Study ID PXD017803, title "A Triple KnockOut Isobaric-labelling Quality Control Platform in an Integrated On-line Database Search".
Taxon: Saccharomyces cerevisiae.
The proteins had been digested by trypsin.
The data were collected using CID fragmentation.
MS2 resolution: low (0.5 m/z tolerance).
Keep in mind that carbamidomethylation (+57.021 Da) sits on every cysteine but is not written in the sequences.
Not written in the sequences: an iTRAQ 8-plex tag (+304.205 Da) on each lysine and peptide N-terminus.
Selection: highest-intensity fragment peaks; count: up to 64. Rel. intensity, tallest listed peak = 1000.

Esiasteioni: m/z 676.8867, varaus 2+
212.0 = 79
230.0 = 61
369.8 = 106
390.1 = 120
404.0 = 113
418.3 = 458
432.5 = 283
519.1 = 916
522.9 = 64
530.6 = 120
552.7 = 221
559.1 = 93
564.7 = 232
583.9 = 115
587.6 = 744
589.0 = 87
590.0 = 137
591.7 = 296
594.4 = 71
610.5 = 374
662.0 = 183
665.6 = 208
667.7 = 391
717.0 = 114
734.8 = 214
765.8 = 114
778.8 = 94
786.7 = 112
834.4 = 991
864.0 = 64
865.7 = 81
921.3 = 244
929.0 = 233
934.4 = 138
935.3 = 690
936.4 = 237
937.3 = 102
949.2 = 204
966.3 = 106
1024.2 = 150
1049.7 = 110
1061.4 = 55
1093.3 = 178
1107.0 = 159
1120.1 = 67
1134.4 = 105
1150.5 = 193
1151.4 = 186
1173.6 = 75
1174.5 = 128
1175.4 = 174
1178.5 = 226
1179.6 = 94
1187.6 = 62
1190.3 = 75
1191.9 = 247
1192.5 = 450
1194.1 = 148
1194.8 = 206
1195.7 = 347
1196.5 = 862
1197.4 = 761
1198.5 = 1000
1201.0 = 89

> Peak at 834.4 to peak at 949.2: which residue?
The match is aspartate (D): gap 114.8, residue mass 115.0.

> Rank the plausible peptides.
VDVVFGWAR
Assignment confidence: fairly confident, 90%

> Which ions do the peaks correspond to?
404.0: b1
519.1: b2
667.7: parent-H2O 2+
834.4: y7
921.3: b6
949.2: y8
1178.5: b8
1179.6: b8 isotope

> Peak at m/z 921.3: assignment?
m/z 921.3: b6, the first 6 residues (VDVVFG), charge 1+.

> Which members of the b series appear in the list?
b1, b2, b6 and b8.

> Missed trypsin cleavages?
Zero missed sites.